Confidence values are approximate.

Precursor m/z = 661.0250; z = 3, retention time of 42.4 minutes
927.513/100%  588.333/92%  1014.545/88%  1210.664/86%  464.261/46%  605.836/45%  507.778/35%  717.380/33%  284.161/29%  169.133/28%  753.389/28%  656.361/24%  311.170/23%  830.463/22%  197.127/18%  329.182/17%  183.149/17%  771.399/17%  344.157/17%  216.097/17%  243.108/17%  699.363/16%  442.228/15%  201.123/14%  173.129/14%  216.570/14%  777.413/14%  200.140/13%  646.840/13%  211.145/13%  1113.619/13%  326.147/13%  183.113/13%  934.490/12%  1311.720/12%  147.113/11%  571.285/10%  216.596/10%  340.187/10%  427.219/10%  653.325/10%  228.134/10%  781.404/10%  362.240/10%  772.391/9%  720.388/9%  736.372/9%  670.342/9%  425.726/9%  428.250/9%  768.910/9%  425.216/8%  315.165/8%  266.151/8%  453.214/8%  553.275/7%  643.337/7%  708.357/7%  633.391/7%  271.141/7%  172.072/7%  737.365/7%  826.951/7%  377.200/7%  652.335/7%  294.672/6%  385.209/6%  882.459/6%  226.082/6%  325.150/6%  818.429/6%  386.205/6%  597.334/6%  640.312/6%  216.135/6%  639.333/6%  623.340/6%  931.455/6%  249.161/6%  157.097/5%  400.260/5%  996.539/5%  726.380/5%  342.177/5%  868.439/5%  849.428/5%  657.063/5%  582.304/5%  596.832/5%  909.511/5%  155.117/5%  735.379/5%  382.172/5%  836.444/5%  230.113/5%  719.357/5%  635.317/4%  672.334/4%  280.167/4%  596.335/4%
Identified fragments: 147.113 = y1 +K; 362.240 = y3 +SK; 588.333 = y5 +PE; 294.672 = y5 2+; 717.380 = y6 +E; 830.463 = y7 +I; 927.513 = y8 +P; 464.261 = y8 2+; 1014.545 = y9 +S; 507.778 = y9 2+; 1113.619 = y10 +V; 1210.664 = y11 +P; 605.836 = y11 2+; 1311.720 = y12 +T; 656.361 = y12 2+; 720.388 = y14 2+ +GA; 777.413 = y15 2+ +N; 826.951 = y16 2+ +V; 934.490 = y18 2+ +SQ; 201.123 = b2 +LS; 329.182 = b3 +Q; 428.250 = b4 +V; 670.342 = b7 +NGA; 771.399 = b8 +T; 699.363 = y6-H2O; 909.511 = y8-H2O; 996.539 = y9-H2O; 596.832 = y11-H2O 2+; 818.429 = y16-NH3 2+; 882.459 = y17-NH3 2+; 183.113 = b2-H2O; 311.170 = b3-H2O; 652.335 = b7-H2O; 653.325 = b7-NH3; 753.389 = b8-H2O; 173.129 = a2; 169.133 = int. PV-CO; 172.072 = int. NG; 183.149 = int. PI-CO; 197.127 = int. PV; 200.140 = int. QV-CO; 211.145 = int. PI; 216.097 = int. SQ; 216.135 = int. SK; 228.134 = int. QV; 230.113 = int. GAT; 243.108 = int. NGA; 266.151 = int. PVS-H2O; 271.141 = int. VNG; 284.161 = int. PVS; 315.165 = int. SQV; 340.187 = int. PIE; 342.177 = int. QVN; 344.157 = int. NGAT; 385.209 = int. TPVS; 427.219 = int. SPIE; 442.228 = int. PESK; 623.340 = int. PVSPIE; 597.334 = y11-H2O 2+ iso1
Best hit: LSQVNGATPVSPIEPESKK (confident)
Modified residues: none; Formula: C86H145N23O30; Calculated mass: 1980.0528 Da; Explained intensity: 80%; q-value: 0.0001; From protein: Myb-binding protein 1A (Mybbp1a, Q7TPV4); Protein's organism: Mus musculus

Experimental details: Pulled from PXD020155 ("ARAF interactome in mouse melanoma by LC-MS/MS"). The sample originates from Mus musculus. Recorded for this sample: strain: NRAS-mutated mouse melanoma cells; material: cultured melanoma cells; medium: HAM F-12 with 10% fetal bovine serum; extract: anti-ARAF immunoprecipitation, on-bead tryptic digest. Proteins were cut into peptides with trypsin. Data were collected with HCD fragmentation on Q Exactive HF-X.